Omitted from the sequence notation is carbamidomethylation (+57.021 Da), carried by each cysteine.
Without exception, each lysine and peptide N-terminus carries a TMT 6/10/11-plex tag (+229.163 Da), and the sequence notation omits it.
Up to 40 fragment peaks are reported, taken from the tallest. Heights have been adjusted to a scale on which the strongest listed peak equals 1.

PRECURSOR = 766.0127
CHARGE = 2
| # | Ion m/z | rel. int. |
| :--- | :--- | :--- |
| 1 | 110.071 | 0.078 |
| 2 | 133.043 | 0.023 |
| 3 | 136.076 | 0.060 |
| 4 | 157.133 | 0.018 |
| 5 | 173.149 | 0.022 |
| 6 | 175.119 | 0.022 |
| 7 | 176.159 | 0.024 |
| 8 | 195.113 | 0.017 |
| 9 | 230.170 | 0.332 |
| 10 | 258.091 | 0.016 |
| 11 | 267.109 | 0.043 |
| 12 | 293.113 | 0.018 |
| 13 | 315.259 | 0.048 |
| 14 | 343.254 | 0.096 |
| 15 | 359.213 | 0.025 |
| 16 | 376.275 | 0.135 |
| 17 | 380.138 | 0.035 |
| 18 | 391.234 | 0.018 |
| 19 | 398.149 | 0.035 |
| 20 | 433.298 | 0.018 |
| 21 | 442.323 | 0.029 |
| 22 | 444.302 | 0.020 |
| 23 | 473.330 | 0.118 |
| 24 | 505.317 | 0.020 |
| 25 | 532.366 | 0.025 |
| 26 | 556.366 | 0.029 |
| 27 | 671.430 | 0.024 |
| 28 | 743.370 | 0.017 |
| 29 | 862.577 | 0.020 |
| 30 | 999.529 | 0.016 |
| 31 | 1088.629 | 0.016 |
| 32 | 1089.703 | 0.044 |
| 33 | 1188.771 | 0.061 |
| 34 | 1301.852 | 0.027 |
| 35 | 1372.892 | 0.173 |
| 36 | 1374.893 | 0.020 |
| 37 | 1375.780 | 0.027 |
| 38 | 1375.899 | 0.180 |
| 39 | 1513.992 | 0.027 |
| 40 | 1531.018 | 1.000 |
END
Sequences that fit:
1. IVNLKEK, almost certain, 99%
Calculated monoisotopic mass: 1530.0113 Da | Explained intensity: 61% | Backbone bonds with an ion: 6 of 6 | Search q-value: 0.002 | Source protein: Fibrinogen gamma chain (FGG, P02679) | Neutral mass: 1530.011 Da
Peak assignments:
mz,ion
230.17,intact tag
315.26,a(1)
343.25,b(1)
376.28,y(1)
442.32,b(2)
505.32,y(2)
556.37,b(3)
862.58,y(3)
1089.70,y(5)
1188.77,y(6)
1531.02,p

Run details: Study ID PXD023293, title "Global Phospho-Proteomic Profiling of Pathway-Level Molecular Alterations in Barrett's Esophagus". organism=Homo sapiens. Sample details: material: esophageal biopsy; multiplexed: Barrett's esophagus, paired adjacent normal and non-Barrett's control biopsies. Peptides were generated by digestion with trypsin. The instrument was Q Exactive HF-X. Charge deconvolution was applied to those fragments whose charge was readable.